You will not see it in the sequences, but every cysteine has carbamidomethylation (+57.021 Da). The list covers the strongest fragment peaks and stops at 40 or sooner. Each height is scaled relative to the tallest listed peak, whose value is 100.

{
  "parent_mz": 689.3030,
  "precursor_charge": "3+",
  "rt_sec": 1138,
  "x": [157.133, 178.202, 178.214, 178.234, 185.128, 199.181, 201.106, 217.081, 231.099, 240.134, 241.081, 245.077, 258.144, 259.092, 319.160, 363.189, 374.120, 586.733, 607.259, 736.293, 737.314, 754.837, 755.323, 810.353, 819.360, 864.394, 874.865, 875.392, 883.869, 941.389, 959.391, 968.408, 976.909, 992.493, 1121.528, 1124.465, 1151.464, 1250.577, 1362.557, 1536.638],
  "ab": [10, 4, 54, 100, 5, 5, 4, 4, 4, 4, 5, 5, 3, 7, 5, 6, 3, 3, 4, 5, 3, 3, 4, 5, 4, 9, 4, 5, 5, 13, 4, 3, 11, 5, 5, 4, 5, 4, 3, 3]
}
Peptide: LADEEEEEEKKEEDSEK (very high, 99%)
Mods: none
Theoretical neutral mass: 2064.8859 Da
Precursor mass error: +0.6 ppm
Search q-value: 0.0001
Measured neutral mass: 2064.887 Da
Matched peaks: 157.13 a2; 185.13 b2; 231.10 y4-NH3 2+; 258.14 y2-H2O; 363.19 y3; 374.12 int DEE; 607.26 y5; 736.29 y6; 754.84 y12 2+; 810.35 y13-H2O 2+; 819.36 y13 2+; 864.39 y7; 874.87 y14-H2O 2+; 883.87 y14 2+; 941.39 y15 2+; 968.41 y16-NH3 2+; 976.91 y16 2+; 992.49 y8; 1121.53 y9; 1250.58 y10

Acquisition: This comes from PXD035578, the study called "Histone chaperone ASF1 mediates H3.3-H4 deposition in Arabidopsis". Organism(s): Arabidopsis thaliana. Conditions of this sample: strain: Col-0; method: IP-MS, 140 min gradient, Orbitrap. Proteins were subjected to digestion with trypsin. Ions fragmented via HCD.